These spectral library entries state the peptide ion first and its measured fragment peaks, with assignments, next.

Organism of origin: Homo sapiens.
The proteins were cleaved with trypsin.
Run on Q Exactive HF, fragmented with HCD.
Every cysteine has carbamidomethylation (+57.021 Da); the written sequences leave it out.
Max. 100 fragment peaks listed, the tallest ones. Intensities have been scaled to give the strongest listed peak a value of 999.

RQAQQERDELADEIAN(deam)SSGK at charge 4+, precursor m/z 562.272
155.0816 67
169.0966 67
170.0445 211
171.1126 119
171.1489 41
173.0917 110
175.1192 305
187.0713 578
187.1437 129
201.0864 58
204.1335 102 y_2
209.1024 116
212.3198 153
213.0875 36
214.1173 54
216.0971 58
221.0915 151
223.1069 134
230.1433 388
244.0916 56
245.0762 37
288.2000 49
289.1864 39
290.1462 57
291.1674 34 y_3
315.6751 31
316.1668 156
324.1287 34
330.1441 128
336.2023 66
343.1620 50
348.1156 39
348.1591 65
350.1359 274
358.1403 226
359.2404 36
373.6827 34
376.1497 252
378.1994 212 y_4
404.1873 50
419.6862 32
430.6956 37
433.1720 184
451.2653 124
459.2782 34
487.7369 33
493.2251 377 y_5
506.7476 103 b_8 2+
507.2553 36
517.2697 171
521.7357 32
530.7443 112
546.5947 34
548.2825 48
557.2727 64
564.2608 645 y_6
565.2750 135
566.3098 50
567.2771 36
571.2704 356 b_9 2+
581.2673 38
602.3135 45
603.3148 51
605.9702 48
610.5259 54
610.7821 65
611.0308 62
611.2799 107
621.3249 62
627.8101 180 b_10 2+
646.3159 238
647.3089 39
649.3320 111
663.3381 215 b_11 2+
677.3433 61 y_7
679.3640 57
680.3657 131
695.3304 39
712.3367 64 b_12-NH3 2+
720.8458 999 b_12 2+
725.8626 34
729.3311 35
735.3848 41
744.3380 53 y_14-H2O 2+
744.6815 62
745.0024 138
745.6752 38
768.0176 112
768.3577 195
771.3671 180
771.8654 185
776.8605 53 b_13-NH3 2+
777.3514 210
779.4155 52
785.3672 950 b_13 2+
793.3522 43
860.3952 168
908.4637 174
924.3911 121
1022.5239 49
Confidence: 99%